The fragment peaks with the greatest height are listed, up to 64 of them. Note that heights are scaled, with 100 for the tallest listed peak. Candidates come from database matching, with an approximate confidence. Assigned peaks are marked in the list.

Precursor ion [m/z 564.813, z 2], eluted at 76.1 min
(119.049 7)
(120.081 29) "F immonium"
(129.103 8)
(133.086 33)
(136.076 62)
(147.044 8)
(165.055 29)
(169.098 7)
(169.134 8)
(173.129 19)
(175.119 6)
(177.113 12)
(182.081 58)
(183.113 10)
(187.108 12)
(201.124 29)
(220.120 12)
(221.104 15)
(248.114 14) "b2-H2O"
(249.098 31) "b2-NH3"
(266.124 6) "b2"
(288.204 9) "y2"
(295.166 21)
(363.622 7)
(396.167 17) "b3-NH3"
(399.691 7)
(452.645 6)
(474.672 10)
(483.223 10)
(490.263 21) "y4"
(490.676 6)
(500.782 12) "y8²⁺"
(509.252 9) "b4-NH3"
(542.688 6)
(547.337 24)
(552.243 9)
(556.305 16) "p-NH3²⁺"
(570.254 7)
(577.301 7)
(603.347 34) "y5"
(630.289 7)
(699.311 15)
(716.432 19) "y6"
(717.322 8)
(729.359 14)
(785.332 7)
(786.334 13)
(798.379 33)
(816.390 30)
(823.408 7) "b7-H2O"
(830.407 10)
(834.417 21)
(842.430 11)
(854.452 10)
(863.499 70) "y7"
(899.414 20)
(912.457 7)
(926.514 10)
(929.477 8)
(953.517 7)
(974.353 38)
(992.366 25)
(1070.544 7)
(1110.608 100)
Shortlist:
  QHFLLSDRL - 99%
Modifications: none; Elemental formula: C51H81N15O14; Monoisotopic mass: 1127.6087 Da; Bonds covered: 6 of 8; Protein match: Acidic fibroblast growth factor intracellular-binding protein (FIBP, O43427); Location: 161-169; Protein's organism: Homo sapiens; Observed mass: 1127.611 Da

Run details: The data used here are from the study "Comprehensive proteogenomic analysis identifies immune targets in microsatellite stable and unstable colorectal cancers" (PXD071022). Sample origin: Homo sapiens. Recorded for this sample: material: primary tumor tissue (colon); clinical group: colorectal adenocarcinoma; extract: HLA class I peptides (W6/32 immunoprecipitation). Proteolytic digestion was not part of the sample preparation. Acquisition instrument: Orbitrap Ascend.